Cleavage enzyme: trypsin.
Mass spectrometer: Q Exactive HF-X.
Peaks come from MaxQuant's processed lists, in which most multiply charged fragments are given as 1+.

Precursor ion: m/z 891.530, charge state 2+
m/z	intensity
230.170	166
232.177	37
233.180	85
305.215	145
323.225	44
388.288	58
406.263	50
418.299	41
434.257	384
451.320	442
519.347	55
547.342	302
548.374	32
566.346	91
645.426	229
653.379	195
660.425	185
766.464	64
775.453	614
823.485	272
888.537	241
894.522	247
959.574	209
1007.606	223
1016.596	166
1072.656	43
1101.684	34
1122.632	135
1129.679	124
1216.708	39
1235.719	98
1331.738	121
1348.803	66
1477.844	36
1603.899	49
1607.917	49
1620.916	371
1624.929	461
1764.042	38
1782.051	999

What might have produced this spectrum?
(tmtpro)-EIIDIAGLSDK(tmtpro)
Certainty: 99%
Competing matches: none close

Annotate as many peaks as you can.
451.320,y1 +K(tmtpro)
566.346,y2 +D
653.379,y3 +S
766.464,y4 +L
823.485,y5 +G
894.522,y6 +A
1007.606,y7 +I
1122.632,y8 +D
1235.719,y9 +I
1348.803,y10 +I
434.257,b1 +(tmtpro)-E
547.342,b2 +I
660.425,b3 +I
775.453,b4 +D
888.537,b5 +I
959.574,b6 +A
1016.596,b7 +G
1129.679,b8 +L
1216.708,b9 +S
1331.738,b10 +D
406.263,a1
519.347,a2
1101.684,a8
1782.051,precursor
305.215,intact tag